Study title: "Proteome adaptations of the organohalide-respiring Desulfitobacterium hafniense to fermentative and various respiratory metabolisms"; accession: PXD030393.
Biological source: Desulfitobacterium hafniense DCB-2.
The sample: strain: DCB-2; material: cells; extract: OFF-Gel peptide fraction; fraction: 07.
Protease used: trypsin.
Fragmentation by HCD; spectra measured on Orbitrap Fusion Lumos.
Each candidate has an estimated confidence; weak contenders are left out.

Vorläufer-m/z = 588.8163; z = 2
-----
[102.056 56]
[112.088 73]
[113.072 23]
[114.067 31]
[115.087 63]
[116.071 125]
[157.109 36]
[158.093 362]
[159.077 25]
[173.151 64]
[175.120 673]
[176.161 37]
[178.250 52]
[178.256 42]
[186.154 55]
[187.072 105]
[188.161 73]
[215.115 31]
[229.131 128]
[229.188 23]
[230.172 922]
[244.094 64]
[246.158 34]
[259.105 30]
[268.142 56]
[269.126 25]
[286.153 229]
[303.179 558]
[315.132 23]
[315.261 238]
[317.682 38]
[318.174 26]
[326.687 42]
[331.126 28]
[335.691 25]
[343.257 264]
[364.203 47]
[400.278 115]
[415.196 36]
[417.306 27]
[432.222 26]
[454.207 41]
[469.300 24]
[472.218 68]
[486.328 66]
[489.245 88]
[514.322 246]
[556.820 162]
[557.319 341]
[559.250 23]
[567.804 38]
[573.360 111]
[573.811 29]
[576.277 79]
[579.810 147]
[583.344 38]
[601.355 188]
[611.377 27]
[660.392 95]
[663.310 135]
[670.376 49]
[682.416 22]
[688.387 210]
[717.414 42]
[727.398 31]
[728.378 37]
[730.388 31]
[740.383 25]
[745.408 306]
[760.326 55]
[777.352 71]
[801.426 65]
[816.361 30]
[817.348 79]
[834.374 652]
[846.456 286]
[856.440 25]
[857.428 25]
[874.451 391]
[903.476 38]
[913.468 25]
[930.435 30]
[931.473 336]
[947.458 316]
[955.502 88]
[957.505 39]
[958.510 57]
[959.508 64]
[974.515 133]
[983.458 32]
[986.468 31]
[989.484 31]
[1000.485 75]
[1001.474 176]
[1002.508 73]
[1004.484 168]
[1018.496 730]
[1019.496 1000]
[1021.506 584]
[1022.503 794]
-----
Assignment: [TMT6plex]-LGNSSGEGAR, secure
Modified residues: a TMT 6/10/11-plex tag on the N-terminus | Calculated monoisotopic mass: 1175.6098 Da | Precursor mass error: +7.0 ppm | Explained intensity: 58% | Species: Desulfitobacterium hafniense
Identified fragments:
m/z 230.172: cleaved tag
m/z 175.120: y1
m/z 834.374: y9
m/z 303.179: y3
m/z 874.451: b7
m/z 158.093: y1-NH3
m/z 931.473: b8
m/z 745.408: b6
m/z 846.456: a7
m/z 343.257: b1
m/z 514.322: b3
m/z 315.261: a1
m/z 286.153: y3-NH3
m/z 688.387: b5
m/z 601.355: b4
m/z 579.810: parent-H2O++
m/z 663.310: y7
m/z 974.515: a9
m/z 229.131: y2-NH3
m/z 400.278: b2
m/z 573.360: a4
m/z 187.072: GE internal
m/z 660.392: a5
m/z 489.245: y5
m/z 817.348: y9-NH3
m/z 576.277: y6
m/z 112.088: imm R-NH3
m/z 1002.508: b9
m/z 777.352: y8
m/z 472.218: y5-NH3
m/z 486.328: a3
m/z 244.094: GEG internal
m/z 102.056: imm E
m/z 760.326: y8-NH3
m/z 670.376: b5-H2O
m/z 717.414: a6
m/z 903.476: a8
m/z 583.344: b4-H2O
m/z 728.378: b6-NH3
m/z 415.196: y4-NH3
m/z 157.109: y1-H2O
m/z 246.158: y2
m/z 727.398: b6-H2O
m/z 816.361: y9-H2O
m/z 259.105: GNS internal
m/z 331.126: SGEG internal
m/z 432.222: y4
m/z 856.440: b7-H2O
m/z 913.468: b8-H2O
m/z 857.428: b7-NH3
m/z 159.077: GE-CO internal
m/z 559.250: y6-NH3
m/z 315.132: GEGA internal